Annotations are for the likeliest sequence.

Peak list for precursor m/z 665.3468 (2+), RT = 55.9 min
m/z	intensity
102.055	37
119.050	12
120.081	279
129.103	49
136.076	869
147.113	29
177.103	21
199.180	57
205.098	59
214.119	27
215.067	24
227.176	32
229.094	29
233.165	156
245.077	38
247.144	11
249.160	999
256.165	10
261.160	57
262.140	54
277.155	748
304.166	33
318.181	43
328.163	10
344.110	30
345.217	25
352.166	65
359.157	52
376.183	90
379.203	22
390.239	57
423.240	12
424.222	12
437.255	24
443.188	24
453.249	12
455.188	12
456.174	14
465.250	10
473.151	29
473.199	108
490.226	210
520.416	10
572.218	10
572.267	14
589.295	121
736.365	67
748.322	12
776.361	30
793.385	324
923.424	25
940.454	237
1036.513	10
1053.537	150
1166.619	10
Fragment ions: {"y1": 147.113, "y2": 262.140, "y3": 376.183, "y4": 490.226, "y5": 589.295, "y6": 736.365, "y7": 793.385, "y8": 940.454, "y9": 1053.537, "y10": 1166.619, "b2": 277.155, "b3": 390.239, "y1-H2O": 129.103, "y3-NH3": 359.157, "y4-NH3": 473.199, "y5-NH3": 572.267, "y7-NH3": 776.361, "y8-NH3": 923.424, "y9-NH3": 1036.513, "a2": 249.160, "int FG-CO": 177.103, "int LL-CO": 199.180, "int FG": 205.098, "int VN": 214.119, "int LL": 227.176, "int NN": 229.094, "int LF-CO": 233.165, "int FV": 247.144, "int LF": 261.160, "int GFV": 304.166, "int LFG": 318.181, "int VNN": 328.163, "int FGF": 352.166, "int VNND": 443.188, "int LFGF": 465.250, "immonium F": 120.081, "immonium Y": 136.076}
Hits: {"YLLFGFVNNDK": "99%"}
Modifications: none | Elemental formula: C64H92N14O17 | Calculated mass: 1328.6765 Da | Intensity explained: 94% | Observed mass: 1328.679 Da | Stretches of unproven order: none

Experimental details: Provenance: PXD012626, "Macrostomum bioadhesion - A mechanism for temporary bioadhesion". The biological source of the sample is Macrostomum lignano. Sample conditions: strain: DV1; material: tail tissue; extract: deglycosylated. Digestion of the proteins employed trypsin. Data were collected with HCD fragmentation on Q Exactive.